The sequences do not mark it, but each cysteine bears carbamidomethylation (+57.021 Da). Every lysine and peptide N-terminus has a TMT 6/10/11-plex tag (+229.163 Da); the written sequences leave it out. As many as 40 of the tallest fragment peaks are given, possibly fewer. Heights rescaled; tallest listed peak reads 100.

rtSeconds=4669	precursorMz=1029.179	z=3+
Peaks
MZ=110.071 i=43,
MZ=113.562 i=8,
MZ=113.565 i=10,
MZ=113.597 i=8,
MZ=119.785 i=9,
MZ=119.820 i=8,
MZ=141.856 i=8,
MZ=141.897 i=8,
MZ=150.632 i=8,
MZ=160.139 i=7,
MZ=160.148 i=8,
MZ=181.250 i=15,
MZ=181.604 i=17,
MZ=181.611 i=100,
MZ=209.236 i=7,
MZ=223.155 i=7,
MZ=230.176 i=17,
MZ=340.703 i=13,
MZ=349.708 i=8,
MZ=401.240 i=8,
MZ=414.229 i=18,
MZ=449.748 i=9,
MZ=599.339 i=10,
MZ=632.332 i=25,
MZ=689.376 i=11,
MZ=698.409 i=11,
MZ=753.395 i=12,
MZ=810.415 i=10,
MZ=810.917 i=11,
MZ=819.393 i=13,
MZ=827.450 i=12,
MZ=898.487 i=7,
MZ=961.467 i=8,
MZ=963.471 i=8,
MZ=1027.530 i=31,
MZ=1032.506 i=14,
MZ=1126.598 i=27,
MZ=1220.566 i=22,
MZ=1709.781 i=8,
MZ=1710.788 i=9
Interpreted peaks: 819.393 is y(9); 961.467 is y(11); 1032.506 is y(12); 1220.566 is y(14); 1709.781 is y(19); 401.240 is b(2); 599.339 is b(4); 698.409 is b(5); 827.450 is b(6); 898.487 is b(7); 1027.530 is b(8); 1126.598 is b(9); 632.332 is b(10)++; 753.395 is b(12)++; 810.415 is b(14)++; 110.071 is imm(H); 810.917 is b(14)++ isotope; 1710.788 is y(19) isotope
Likeliest peptide: GNPTVEAEVHLEGGFVGMAAAPSGASTGSR
Est. probability: 99%
Modifications: only the fixed ones; Chemical formula: C128[13C]4H210N37[15N]O45S; Intensity explained: 47%; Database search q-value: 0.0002; Protein match: Enolase (eno, P0A6Q1); Location: 17-46; Precursor neutral mass: 3084.515 Da; Order not shown by the fragments: G1-N2, P3-T4, F15-V16, G17-M18, P22-R30

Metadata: The sample analysed here came from Escherichia coli. Recorded for this sample: strain: DH5-alpha; material: cell lysate digest; medium: LB broth. Proteins were subjected to digestion with trypsin. Instrument: Orbitrap Fusion (fragmentation by HCD).